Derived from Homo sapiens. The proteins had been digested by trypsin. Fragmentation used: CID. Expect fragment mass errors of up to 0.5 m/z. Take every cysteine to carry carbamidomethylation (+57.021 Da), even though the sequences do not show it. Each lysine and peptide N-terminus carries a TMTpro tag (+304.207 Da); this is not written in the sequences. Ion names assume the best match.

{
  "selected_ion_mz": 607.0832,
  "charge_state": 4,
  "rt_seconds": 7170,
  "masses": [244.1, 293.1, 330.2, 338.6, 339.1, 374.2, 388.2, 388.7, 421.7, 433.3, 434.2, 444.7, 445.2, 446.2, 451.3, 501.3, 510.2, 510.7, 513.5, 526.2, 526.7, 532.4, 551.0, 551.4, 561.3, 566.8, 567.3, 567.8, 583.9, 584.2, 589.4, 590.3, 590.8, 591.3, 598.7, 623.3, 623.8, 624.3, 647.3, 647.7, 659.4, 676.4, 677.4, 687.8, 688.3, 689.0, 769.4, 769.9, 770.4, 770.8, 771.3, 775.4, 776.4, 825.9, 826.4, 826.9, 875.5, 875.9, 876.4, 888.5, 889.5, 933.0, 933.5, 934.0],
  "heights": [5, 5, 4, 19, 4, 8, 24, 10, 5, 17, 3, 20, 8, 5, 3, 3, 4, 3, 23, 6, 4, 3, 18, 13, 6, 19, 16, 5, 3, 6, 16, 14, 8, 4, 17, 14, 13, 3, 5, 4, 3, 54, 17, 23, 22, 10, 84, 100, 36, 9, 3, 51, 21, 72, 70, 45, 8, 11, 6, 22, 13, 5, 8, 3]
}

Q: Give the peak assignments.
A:
510.2: y8 2+
566.8: y9 2+
623.3: y10 2+
687.8: y11 2+
769.9: y12 2+
513.5: y12 3+
825.9: y13 2+
551.0: y13 3+
875.9: y14 2+
933.0: y15 2+
433.3: b1
561.3: b2
676.4: b3
775.4: b4
888.5: b5
434.2: b1 iso1
677.4: b3 iso1
776.4: b4 iso1
889.5: b5 iso1

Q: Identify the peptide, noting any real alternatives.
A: QQDVIYELIQTELHHVR - 0.98